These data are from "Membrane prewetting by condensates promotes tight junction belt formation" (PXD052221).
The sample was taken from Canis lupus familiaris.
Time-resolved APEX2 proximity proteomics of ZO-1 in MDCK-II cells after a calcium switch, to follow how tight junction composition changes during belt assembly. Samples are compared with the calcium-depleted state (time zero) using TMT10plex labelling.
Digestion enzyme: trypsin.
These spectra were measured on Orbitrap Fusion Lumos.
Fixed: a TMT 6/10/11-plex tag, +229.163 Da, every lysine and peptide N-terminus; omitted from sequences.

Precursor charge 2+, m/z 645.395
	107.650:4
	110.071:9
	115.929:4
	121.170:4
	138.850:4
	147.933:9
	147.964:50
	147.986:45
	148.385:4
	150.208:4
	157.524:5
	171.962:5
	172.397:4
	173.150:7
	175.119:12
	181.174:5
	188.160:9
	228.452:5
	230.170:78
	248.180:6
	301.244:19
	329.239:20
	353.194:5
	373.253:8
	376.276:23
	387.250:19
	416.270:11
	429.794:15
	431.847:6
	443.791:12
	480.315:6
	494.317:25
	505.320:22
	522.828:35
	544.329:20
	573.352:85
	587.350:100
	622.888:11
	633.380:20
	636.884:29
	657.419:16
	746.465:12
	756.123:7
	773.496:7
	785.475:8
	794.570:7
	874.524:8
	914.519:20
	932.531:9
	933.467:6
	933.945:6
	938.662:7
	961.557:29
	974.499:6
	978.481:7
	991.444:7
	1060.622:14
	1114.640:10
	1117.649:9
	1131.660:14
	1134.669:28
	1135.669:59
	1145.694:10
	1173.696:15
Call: VSQLQEK
Estimated confidence: 99%
Other contenders: nothing close
Elemental formula: C51[13C]8H102N12[15N]2O17 | Share of listed intensity explained: 31% | Bonds covered: 6 of 6 | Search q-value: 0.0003 | Residues whose order the peaks leave open: none
Interpreted peaks: cleaved tag (230.170) | parent-NH3^2 (636.884) | y6 (961.557) | y1 (376.276) | y2 (505.320) | b1 (329.239) | b3 (544.329) | y3 (633.380) | b6 (914.519) | a1 (301.244) | b4 (657.419) | y4 (746.465) | b2 (416.270) | y5 (874.524) | b5 (785.475)